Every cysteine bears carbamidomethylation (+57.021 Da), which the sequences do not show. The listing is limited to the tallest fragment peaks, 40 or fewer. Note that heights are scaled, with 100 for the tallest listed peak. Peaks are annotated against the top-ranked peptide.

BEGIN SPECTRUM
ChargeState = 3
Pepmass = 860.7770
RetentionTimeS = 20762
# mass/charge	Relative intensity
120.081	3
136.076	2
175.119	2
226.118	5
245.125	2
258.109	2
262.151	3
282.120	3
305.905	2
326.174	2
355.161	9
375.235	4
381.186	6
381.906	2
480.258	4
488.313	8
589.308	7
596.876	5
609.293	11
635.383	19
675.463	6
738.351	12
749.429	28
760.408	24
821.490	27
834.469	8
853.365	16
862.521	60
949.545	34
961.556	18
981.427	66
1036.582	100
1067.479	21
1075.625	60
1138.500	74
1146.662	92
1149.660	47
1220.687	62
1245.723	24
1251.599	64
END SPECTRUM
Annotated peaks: 175.119 = y1; 262.151 = y2; 375.235 = y3; 749.429 = y6; 862.521 = y7; 1075.625 = y9; 1146.662 = y10; 1245.723 = y11; 282.120 = b3; 381.186 = b4; 480.258 = b5; 609.293 = b6; 738.351 = b7; 853.365 = b8; 981.427 = b9; 245.125 = y2-NH3; 226.118 = QP internal; 258.109 = QE internal; 355.161 = PQE internal; 120.081 = imm(F)
Ranking: {"SGHVVEEDQPQEVANVLLNFISR": 0.98}
Mods: none | Precursor mass error: +4.3 ppm | Share of listed intensity explained: 44% | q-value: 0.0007 | Protein: Protein phosphatase methylesterase 1 (BN1205_072710, B9PLT5) | Position in protein: 408-430 | Precursor neutral mass: 2579.309 Da

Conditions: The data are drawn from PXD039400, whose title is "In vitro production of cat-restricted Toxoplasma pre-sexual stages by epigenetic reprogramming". The study covers Homo sapiens and Toxoplasma gondii RH. Experimental condition: strain: RH AP2XII-1 mAID / AP2XI-2 mAID; material: infected human foreskin fibroblast cells; genotype: AP2XII-1 and AP2XI-2 conditional double knockdown (auxin-inducible degron); treatment: indole-3-acetic acid (AP2 depletion); time: 48 h; medium: DMEM with 10% fetal bovine serum. Enzyme: trypsin. Instrument: Q Exactive HF.